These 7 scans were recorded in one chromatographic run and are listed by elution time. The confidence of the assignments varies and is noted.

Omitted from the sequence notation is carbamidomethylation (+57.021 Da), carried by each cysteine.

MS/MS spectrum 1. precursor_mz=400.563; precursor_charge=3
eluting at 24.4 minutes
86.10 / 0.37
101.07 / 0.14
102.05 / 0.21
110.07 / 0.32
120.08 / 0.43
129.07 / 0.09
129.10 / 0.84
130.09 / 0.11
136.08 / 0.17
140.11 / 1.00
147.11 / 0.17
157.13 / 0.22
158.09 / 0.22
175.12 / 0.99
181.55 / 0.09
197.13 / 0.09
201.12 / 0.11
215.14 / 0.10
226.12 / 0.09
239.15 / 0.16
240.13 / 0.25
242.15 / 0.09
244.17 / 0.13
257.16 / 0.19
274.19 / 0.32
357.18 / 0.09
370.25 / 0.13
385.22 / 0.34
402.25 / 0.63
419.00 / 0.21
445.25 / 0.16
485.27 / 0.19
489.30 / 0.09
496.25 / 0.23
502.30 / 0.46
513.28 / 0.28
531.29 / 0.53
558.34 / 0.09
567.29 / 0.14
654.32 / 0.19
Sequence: KQLDK[Propionyl]EQVR
Reliability: probable, 90%
Other possibilities: n/a
Theoretical neutral mass: 1198.6670 Da | Matched intensity: 52% | Backbone bonds with an ion: 7 of 8 | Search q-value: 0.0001
Fragment annotation:
86.10 / 0.37 immonium L/I
101.07 / 0.14 immonium Q
102.05 / 0.21 immonium E
110.07 / 0.32 ?
120.08 / 0.43 b_2-H2O++
129.07 / 0.09 ?
129.10 / 0.84 ?
130.09 / 0.11 ?
136.08 / 0.17 ?
140.11 / 1.00 ?
147.11 / 0.17 ?
157.13 / 0.22 ?
158.09 / 0.22 y_1-NH3
175.12 / 0.99 y_1
181.55 / 0.09 ?
197.13 / 0.09 ?
201.12 / 0.11 ?
215.14 / 0.10 ?
226.12 / 0.09 ?
239.15 / 0.16 b_2-H2O
240.13 / 0.25 b_2-NH3
242.15 / 0.09 internal QL
244.17 / 0.13 ?
257.16 / 0.19 b_2
274.19 / 0.32 y_2
357.18 / 0.09 internal QLD
370.25 / 0.13 b_3
385.22 / 0.34 y_3-NH3
402.25 / 0.63 y_3
419.00 / 0.21 ?
445.25 / 0.16 ?
485.27 / 0.19 b_4
489.30 / 0.09 ?
496.25 / 0.23 ?
502.30 / 0.46 ?
513.28 / 0.28 y_4-H2O
531.29 / 0.53 y_4
558.34 / 0.09 ?
567.29 / 0.14 ?
654.32 / 0.19 ?

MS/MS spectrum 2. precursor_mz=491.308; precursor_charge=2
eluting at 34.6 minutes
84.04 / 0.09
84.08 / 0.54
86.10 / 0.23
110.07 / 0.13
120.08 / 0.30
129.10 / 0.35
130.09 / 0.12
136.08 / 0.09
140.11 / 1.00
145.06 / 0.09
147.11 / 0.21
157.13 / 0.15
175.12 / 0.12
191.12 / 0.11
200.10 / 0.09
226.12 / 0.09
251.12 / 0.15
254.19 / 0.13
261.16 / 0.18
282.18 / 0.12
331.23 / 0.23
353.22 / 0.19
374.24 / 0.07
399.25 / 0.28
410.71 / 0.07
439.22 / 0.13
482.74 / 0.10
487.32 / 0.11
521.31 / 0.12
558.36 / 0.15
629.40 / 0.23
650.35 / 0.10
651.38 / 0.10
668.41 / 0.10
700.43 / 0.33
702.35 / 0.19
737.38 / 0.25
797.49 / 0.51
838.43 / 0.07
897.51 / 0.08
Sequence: K[Propionyl]PAAAGVK[Propionyl]K
Reliability: likely, 70%
Other possibilities: [Propionyl]-KPAAAGVK[Propionyl]K (unlikely, 20%)
Fragment annotation (first sequence):
84.04 / 0.09 ?
84.08 / 0.54 immonium K-NH3
86.10 / 0.23 ?
110.07 / 0.13 ?
120.08 / 0.30 ?
129.10 / 0.35 y_1-H2O
130.09 / 0.12 y_1-NH3
136.08 / 0.09 ?
140.11 / 1.00 ?
145.06 / 0.09 ?
147.11 / 0.21 y_1
157.13 / 0.15 a_1
175.12 / 0.12 ?
191.12 / 0.11 ?
200.10 / 0.09 internal AAG
226.12 / 0.09 ?
251.12 / 0.15 ?
254.19 / 0.13 a_2
261.16 / 0.18 ?
282.18 / 0.12 b_2
331.23 / 0.23 y_2
353.22 / 0.19 b_3
374.24 / 0.07 ?
399.25 / 0.28 y_8++
410.71 / 0.07 ?
439.22 / 0.13 ?
482.74 / 0.10 ?
487.32 / 0.11 y_4
521.31 / 0.12 ?
558.36 / 0.15 y_5
629.40 / 0.23 y_6
650.35 / 0.10 ?
651.38 / 0.10 b_7
668.41 / 0.10 ?
700.43 / 0.33 y_7
702.35 / 0.19 ?
737.38 / 0.25 ?
797.49 / 0.51 y_8
838.43 / 0.07 ?
897.51 / 0.08 ?

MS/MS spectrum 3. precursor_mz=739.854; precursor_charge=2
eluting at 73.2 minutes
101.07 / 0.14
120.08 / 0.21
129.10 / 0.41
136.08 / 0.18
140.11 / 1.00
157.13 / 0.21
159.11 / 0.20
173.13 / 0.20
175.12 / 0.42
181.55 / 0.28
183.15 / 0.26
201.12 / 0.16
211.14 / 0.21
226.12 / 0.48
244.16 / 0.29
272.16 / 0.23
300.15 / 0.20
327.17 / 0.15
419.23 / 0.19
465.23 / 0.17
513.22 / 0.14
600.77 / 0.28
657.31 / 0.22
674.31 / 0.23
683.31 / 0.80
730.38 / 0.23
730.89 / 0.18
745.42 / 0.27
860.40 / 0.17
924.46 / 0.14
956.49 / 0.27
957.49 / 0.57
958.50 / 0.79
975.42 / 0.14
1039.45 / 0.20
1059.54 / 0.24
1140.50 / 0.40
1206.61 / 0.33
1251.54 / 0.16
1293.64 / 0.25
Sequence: LPQTSDDEKK[Propionyl]DF
Reliability: likely, 80%
Other possibilities: LPQTSDDEK[Propionyl]KDF (unlikely, 5%)
Fragment annotation (first sequence):
101.07 / 0.14 immonium Q
120.08 / 0.21 immonium F
129.10 / 0.41 ?
136.08 / 0.18 ?
140.11 / 1.00 ?
157.13 / 0.21 ?
159.11 / 0.20 ?
173.13 / 0.20 ?
175.12 / 0.42 ?
181.55 / 0.28 ?
183.15 / 0.26 a_2
201.12 / 0.16 ?
211.14 / 0.21 b_2
226.12 / 0.48 ?
244.16 / 0.29 ?
272.16 / 0.23 ?
300.15 / 0.20 ?
327.17 / 0.15 internal PQT
419.23 / 0.19 ?
465.23 / 0.17 y_3
513.22 / 0.14 ?
600.77 / 0.28 ?
657.31 / 0.22 b_11++
674.31 / 0.23 y_11-H2O++
683.31 / 0.80 y_11++
730.38 / 0.23 ?
730.89 / 0.18 ?
745.42 / 0.27 ?
860.40 / 0.17 ?
924.46 / 0.14 ?
956.49 / 0.27 ?
957.49 / 0.57 ?
958.50 / 0.79 ?
975.42 / 0.14 ?
1039.45 / 0.20 y_8
1059.54 / 0.24 ?
1140.50 / 0.40 y_9
1206.61 / 0.33 ?
1251.54 / 0.16 y_10-NH3
1293.64 / 0.25 ?

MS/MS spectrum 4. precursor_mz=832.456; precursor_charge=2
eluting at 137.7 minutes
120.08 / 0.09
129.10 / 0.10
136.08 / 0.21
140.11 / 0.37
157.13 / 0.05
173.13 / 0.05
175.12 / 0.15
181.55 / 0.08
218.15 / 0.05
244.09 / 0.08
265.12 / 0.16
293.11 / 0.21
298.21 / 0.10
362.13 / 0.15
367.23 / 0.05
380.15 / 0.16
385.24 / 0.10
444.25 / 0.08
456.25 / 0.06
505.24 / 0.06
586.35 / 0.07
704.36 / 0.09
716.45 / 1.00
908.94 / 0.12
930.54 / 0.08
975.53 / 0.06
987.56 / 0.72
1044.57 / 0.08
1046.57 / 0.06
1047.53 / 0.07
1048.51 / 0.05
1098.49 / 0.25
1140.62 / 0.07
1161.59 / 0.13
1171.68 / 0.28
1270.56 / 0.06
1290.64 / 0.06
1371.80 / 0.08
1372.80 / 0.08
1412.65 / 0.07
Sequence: YESLK[Propionyl]GVDPK[Propionyl]FLR
Reliability: probable, 90%
Other possibilities: n/a
Theoretical neutral mass: 1662.8981 Da | Matched intensity: 64% | Backbone bonds with an ion: 7 of 12 | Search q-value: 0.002
Fragment annotation:
120.08 / 0.09 immonium F
129.10 / 0.10 ?
136.08 / 0.21 immonium Y
140.11 / 0.37 ?
157.13 / 0.05 ?
173.13 / 0.05 ?
175.12 / 0.15 y_1
181.55 / 0.08 ?
218.15 / 0.05 ?
244.09 / 0.08 ?
265.12 / 0.16 a_2
293.11 / 0.21 b_2
298.21 / 0.10 internal LK[Propionyl]
362.13 / 0.15 b_3-H2O
367.23 / 0.05 internal SLK[Propionyl]-H2O
380.15 / 0.16 b_3
385.24 / 0.10 internal SLK[Propionyl]
444.25 / 0.08 ?
456.25 / 0.06 internal K[Propionyl]GVD
505.24 / 0.06 ?
586.35 / 0.07 y_9++
704.36 / 0.09 ?
716.45 / 1.00 y_5
908.94 / 0.12 ?
930.54 / 0.08 y_7
975.53 / 0.06 ?
987.56 / 0.72 y_8
1044.57 / 0.08 ?
1046.57 / 0.06 ?
1047.53 / 0.07 ?
1048.51 / 0.05 ?
1098.49 / 0.25 ?
1140.62 / 0.07 ?
1161.59 / 0.13 ?
1171.68 / 0.28 y_9
1270.56 / 0.06 ?
1290.64 / 0.06 ?
1371.80 / 0.08 y_11
1372.80 / 0.08 y_11 isotope
1412.65 / 0.07 ?

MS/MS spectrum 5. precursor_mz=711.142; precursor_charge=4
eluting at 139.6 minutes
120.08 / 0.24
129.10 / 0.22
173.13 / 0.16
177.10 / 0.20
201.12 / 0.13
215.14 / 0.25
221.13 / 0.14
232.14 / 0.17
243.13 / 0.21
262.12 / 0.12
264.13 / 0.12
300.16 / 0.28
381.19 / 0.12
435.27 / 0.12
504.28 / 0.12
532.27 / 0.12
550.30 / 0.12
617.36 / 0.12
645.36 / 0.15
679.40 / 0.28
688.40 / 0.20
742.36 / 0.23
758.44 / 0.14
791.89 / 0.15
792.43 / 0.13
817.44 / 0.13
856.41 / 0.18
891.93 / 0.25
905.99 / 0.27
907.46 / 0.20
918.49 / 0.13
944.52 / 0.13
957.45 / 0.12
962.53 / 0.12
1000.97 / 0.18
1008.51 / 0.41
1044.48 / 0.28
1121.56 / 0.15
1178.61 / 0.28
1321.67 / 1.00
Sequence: GVVEVTHDLQK[Propionyl]HLAGLGLTEAIDKNK
Reliability: unlikely, 30%
Other possibilities: other (likely, 70%)
Fragment annotation:
120.08 / 0.24 ?
129.10 / 0.22 a_2
173.13 / 0.16 ?
177.10 / 0.20 ?
201.12 / 0.13 ?
215.14 / 0.25 ?
221.13 / 0.14 ?
232.14 / 0.17 ?
243.13 / 0.21 ?
262.12 / 0.12 ?
264.13 / 0.12 ?
300.16 / 0.28 ?
381.19 / 0.12 ?
435.27 / 0.12 ?
504.28 / 0.12 y_4
532.27 / 0.12 ?
550.30 / 0.12 ?
617.36 / 0.12 y_5
645.36 / 0.15 ?
679.40 / 0.28 ?
688.40 / 0.20 y_6
742.36 / 0.23 ?
758.44 / 0.14 ?
791.89 / 0.15 ?
792.43 / 0.13 b_14++
817.44 / 0.13 y_7
856.41 / 0.18 ?
891.93 / 0.25 ?
905.99 / 0.27 b_17++
907.46 / 0.20 ?
918.49 / 0.13 y_8
944.52 / 0.13 ?
957.45 / 0.12 ?
962.53 / 0.12 b_18++
1000.97 / 0.18 ?
1008.51 / 0.41 ?
1044.48 / 0.28 ?
1121.56 / 0.15 ?
1178.61 / 0.28 ?
1321.67 / 1.00 ?

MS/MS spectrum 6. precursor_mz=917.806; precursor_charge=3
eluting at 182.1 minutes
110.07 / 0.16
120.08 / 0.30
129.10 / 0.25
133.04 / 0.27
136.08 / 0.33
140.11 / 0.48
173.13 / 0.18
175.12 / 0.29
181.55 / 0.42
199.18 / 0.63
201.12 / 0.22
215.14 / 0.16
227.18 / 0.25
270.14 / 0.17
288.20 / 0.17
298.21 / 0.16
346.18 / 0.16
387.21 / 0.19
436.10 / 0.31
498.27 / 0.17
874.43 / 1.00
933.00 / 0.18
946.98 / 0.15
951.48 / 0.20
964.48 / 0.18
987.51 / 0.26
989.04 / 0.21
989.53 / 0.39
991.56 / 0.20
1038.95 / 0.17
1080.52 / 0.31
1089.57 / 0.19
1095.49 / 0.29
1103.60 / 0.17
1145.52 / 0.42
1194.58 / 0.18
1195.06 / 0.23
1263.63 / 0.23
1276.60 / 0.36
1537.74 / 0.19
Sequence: LICCDILDVLDK[Propionyl]HLIPAANTGESK
Reliability: unlikely, 35%
Other possibilities: other (likely, 65%)
Fragment annotation:
110.07 / 0.16 immonium H
120.08 / 0.30 ?
129.10 / 0.25 y_1-H2O
133.04 / 0.27 immonium C(cam)
136.08 / 0.33 ?
140.11 / 0.48 ?
173.13 / 0.18 ?
175.12 / 0.29 ?
181.55 / 0.42 ?
199.18 / 0.63 a_2
201.12 / 0.22 ?
215.14 / 0.16 ?
227.18 / 0.25 b_2
270.14 / 0.17 ?
288.20 / 0.17 ?
298.21 / 0.16 ?
346.18 / 0.16 ?
387.21 / 0.19 b_3
436.10 / 0.31 internal CCD
498.27 / 0.17 ?
874.43 / 1.00 y_9
933.00 / 0.18 ?
946.98 / 0.15 ?
951.48 / 0.20 ?
964.48 / 0.18 ?
987.51 / 0.26 y_10
989.04 / 0.21 y_18++
989.53 / 0.39 y_18++ isotope
991.56 / 0.20 ?
1038.95 / 0.17 ?
1080.52 / 0.31 ?
1089.57 / 0.19 ?
1095.49 / 0.29 ?
1103.60 / 0.17 ?
1145.52 / 0.42 ?
1194.58 / 0.18 ?
1195.06 / 0.23 ?
1263.63 / 0.23 ?
1276.60 / 0.36 ?
1537.74 / 0.19 ?

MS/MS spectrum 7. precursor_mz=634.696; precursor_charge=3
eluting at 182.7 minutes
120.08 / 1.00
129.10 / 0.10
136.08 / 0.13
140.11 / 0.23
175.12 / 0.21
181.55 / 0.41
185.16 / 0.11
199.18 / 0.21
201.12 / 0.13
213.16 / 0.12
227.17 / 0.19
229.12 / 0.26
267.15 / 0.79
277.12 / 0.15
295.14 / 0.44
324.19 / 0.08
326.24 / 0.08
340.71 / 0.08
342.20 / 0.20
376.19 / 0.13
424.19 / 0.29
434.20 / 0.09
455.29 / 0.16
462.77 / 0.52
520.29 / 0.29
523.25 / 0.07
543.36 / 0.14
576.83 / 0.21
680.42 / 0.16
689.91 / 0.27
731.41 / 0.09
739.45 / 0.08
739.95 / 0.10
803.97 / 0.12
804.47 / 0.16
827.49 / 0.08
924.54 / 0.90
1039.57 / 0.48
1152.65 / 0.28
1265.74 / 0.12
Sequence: FFEVILIDPFHK[Propionyl]AIR selected as M+1
Reliability: probable, 90%
Other possibilities: n/a
Theoretical neutral mass: 1900.0611 Da | Matched intensity: 90% | Backbone bonds with an ion: 11 of 14 | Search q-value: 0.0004
Fragment annotation:
120.08 / 1.00 immonium F
129.10 / 0.10 ?
136.08 / 0.13 ?
140.11 / 0.23 ?
175.12 / 0.21 y_1
181.55 / 0.41 ?
185.16 / 0.11 internal VI-CO
199.18 / 0.21 internal IL-CO
201.12 / 0.13 internal EV-CO
213.16 / 0.12 internal VI
227.17 / 0.19 internal IL
229.12 / 0.26 internal EV
267.15 / 0.79 a_2
277.12 / 0.15 internal FE
295.14 / 0.44 b_2
324.19 / 0.08 internal EVI-H2O
326.24 / 0.08 internal VIL
340.71 / 0.08 y_5++
342.20 / 0.20 internal EVI
376.19 / 0.13 internal FEV
424.19 / 0.29 b_3
434.20 / 0.09 ?
455.29 / 0.16 internal EVIL
462.77 / 0.52 y_7++
520.29 / 0.29 y_8++
523.25 / 0.07 b_4
543.36 / 0.14 y_4
576.83 / 0.21 y_9++
680.42 / 0.16 y_5
689.91 / 0.27 y_11++
731.41 / 0.09 b_6-H2O
739.45 / 0.08 y_12++
739.95 / 0.10 y_12++ isotope
803.97 / 0.12 y_13++
804.47 / 0.16 y_13++ isotope
827.49 / 0.08 y_6
924.54 / 0.90 y_7
1039.57 / 0.48 y_8
1152.65 / 0.28 y_9
1265.74 / 0.12 y_10

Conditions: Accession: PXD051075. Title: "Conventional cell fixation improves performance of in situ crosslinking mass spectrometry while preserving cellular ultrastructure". The study covers Escherichia coli and Homo sapiens. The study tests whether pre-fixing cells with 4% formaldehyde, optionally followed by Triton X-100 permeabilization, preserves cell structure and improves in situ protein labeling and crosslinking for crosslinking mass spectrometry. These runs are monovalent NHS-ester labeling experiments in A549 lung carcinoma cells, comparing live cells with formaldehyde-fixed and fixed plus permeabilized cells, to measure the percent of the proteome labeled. The sample: strain: A549; material: cells; treatment: 4% formaldehyde fixation; dose: 1 mM labeling reagent; time: 30 min labeling; medium: Ham's F-12K with 10% FBS. The proteins had been digested by trypsin. Acquisition details: instrument Orbitrap Eclipse, fragmentation HCD.